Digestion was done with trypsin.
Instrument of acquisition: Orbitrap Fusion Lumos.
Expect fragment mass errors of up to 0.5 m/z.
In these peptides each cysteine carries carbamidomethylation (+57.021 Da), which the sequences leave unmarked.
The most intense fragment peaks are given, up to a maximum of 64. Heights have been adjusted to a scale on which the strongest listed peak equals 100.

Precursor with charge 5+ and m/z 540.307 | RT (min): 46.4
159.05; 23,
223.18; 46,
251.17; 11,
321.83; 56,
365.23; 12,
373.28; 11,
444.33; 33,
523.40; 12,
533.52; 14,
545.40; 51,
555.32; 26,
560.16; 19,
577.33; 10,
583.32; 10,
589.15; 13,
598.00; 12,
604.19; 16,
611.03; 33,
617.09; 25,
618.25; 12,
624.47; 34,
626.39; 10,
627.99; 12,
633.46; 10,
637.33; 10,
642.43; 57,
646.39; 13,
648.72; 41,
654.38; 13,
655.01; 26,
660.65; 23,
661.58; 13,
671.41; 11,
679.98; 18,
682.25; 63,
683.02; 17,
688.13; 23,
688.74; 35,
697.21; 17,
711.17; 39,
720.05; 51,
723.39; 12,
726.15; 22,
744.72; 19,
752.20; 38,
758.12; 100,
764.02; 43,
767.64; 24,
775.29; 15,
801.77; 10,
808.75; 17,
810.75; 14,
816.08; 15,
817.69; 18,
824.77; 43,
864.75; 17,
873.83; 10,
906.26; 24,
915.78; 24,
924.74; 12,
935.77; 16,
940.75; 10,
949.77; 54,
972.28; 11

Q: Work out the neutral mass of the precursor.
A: Multiplying (m/z − 1.00728) by 5 gives a neutral mass of 2696.499 Da.

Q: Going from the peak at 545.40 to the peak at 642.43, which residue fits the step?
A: The peaks are 97.03 apart, matching proline (P) with residue mass 97.05.

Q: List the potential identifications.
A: SASYNLTLTLQKSKRPAPVPTATPR
Confidence: almost certain

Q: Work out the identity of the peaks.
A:
* 642.43 = y6
* 321.83 = y6 2+
* 545.40 = y5
* 764.02 = y21 3+
* 752.20 = b21 3+
* 444.33 = y4
* 617.09 = y17 3+
* 159.05 = b2
* 726.15 = y20 3+
* 817.69 = y15 2+
* 924.74 = y17 2+
* 523.40 = b5
* 723.39 = y7-H2O
* 373.28 = y3
* 583.32 = y16 3+

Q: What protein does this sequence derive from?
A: LIM domain-binding protein 3 isoform X1 (LDB3, A0A6J0ULN4), residues 71 to 95.